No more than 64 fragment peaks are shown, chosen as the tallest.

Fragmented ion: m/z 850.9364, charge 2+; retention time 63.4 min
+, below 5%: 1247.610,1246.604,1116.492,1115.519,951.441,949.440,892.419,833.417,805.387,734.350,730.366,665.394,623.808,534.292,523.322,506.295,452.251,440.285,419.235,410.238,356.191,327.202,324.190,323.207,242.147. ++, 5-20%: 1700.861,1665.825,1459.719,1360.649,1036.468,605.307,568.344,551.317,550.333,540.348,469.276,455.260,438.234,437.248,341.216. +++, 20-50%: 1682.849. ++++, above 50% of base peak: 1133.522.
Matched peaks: 605.307: y5, 734.350: y6, 805.387: y7, 892.419: y8, 949.440: y9, 1036.468: y10, 1133.522: y11, 1246.604: y12, 623.808: y12^2, 1360.649: y13, 1459.719: y14, 730.366: y14^2, 242.147: b2, 341.216: b3, 455.260: b4, 568.344: b5, 665.394: b6, 1115.519: y11-18, 1116.492: y11-17, 323.207: b3-18, 324.190: b3-17, 437.248: b4-18, 438.234: b4-17, 550.333: b5-18, 551.317: b5-17, 540.348: a5, 1700.861: precursor, 327.202: internal LVN, 440.285: internal LVNL, 1247.610: y12 M+1
Putative IDs:
  QLVNLPSGSAEGEIMR, 0.99
Mods: none
Chemical formula: C71H121N21O25S
Theoretical neutral mass: 1699.8563 Da
Intensity explained: 82%
Bond coverage: 10 of 15
Neutral mass: 1699.858 Da
Residues whose order the peaks leave open: Q1-L2, G12-R16

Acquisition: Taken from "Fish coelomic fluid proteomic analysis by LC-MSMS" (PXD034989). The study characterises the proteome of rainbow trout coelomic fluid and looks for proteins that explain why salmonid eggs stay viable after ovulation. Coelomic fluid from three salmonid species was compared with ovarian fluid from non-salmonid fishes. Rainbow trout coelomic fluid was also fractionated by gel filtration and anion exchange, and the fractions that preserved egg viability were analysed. Protease for the digest: trypsin. The instrument was timsTOF Pro.